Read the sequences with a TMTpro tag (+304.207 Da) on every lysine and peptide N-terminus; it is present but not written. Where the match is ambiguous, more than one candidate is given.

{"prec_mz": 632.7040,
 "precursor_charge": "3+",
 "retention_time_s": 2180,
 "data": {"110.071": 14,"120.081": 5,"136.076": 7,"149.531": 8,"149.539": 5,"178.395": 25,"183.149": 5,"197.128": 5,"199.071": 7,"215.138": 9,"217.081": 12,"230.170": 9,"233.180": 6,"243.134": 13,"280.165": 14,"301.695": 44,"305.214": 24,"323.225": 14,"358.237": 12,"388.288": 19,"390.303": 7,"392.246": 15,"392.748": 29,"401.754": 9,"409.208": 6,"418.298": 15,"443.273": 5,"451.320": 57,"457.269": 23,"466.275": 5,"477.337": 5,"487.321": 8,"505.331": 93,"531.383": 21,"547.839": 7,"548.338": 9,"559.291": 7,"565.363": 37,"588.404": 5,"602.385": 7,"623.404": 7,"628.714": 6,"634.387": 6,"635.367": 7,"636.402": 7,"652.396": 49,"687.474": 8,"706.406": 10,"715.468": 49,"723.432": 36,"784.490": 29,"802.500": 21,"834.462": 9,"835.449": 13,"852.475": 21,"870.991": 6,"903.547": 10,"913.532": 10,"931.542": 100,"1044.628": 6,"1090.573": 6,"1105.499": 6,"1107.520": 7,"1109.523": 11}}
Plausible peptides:
1) SLPISEIEASNK, confident, 99%
Modified residues: only the fixed ones; Chemical formula: C71[13C]14H144N16[15N]4O27; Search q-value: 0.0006; Observed mass: 1895.090 Da; Residues whose order the peaks leave open: none
Ion assignments:
internal SE-H2O	199.071
internal EI-CO	215.138
internal SE	217.081
internal EI	243.134
whole tag	305.214
b1	392.246
y1	451.320
a2	477.337
b2-H2O	487.321
b2	505.331
y2-NH3	548.338
y2	565.363
b3	602.385
y3-H2O	634.387
y3-NH3	635.367
y3	652.396
a4	687.474
y4-NH3	706.406
b4	715.468
y4	723.432
b5-H2O	784.490
b5	802.500
y5-H2O	834.462
y5-NH3	835.449
y5	852.475
a6	903.547
b6-H2O	913.532
b6	931.542
b7	1044.628

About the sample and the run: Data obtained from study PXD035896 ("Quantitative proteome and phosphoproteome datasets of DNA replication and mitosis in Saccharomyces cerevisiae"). The sample under study is from Saccharomyces cerevisiae. Experimental condition: strain: W303; material: cells; genotype: wild type; medium: YEPD (yeast extract, peptone, glucose); method: TMT isobaric labelling. The protein sample was treated with trypsin for digestion. Fragmentation = HCD.